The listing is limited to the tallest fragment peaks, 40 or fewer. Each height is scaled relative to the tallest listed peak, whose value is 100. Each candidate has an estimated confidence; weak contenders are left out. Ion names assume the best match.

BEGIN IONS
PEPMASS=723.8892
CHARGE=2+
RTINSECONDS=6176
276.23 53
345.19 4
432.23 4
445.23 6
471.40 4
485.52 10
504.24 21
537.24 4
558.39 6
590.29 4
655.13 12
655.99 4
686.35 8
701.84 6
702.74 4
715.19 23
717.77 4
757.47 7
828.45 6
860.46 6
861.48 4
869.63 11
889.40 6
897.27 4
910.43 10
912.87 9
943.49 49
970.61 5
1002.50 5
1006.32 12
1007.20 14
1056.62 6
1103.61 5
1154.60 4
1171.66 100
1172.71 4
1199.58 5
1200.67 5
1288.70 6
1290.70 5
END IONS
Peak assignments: 1171.66 -> b9+; 276.23 -> y2+; 943.49 -> b7+; 715.19 -> precursor-H2O++; 504.24 -> y4+; 686.35 -> b4+; 757.47 -> b5+; 1056.62 -> b8+; 828.45 -> b6+; 558.39 -> b3+; 445.23 -> b2+; 889.40 -> y8+; 1002.50 -> y9+; 1103.61 -> y10+; 1172.71 -> b9+ 13C; 1154.60 -> b9-NH3+
Top hit: [TMT6plex]-NTIQAADIDTR
Confidence: high, 99%
Modified residues: a TMT 6/10/11-plex tag on the N-terminus
Molecular formula: C57[13C]4H104N17[15N]O22
Theoretical neutral mass: 1445.7677 Da
Precursor mass error: -2.7 ppm
Bonds covered: 9 of 10
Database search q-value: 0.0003
Organism: Rattus norvegicus
Residues the ladder does not order: T10-R11

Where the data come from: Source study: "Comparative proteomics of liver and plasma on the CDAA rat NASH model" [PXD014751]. The origin of the sample is Rattus norvegicus. The sample: strain: Han Wistar (RjHan:WI); time: 12 weeks on diet; diet: CDAA and CSAA animals mixed in one TMT plex. The protease used was trypsin. MS2 spectra: CID, acquired on Orbitrap Fusion Lumos. Expect fragment mass errors of up to 0.5 m/z.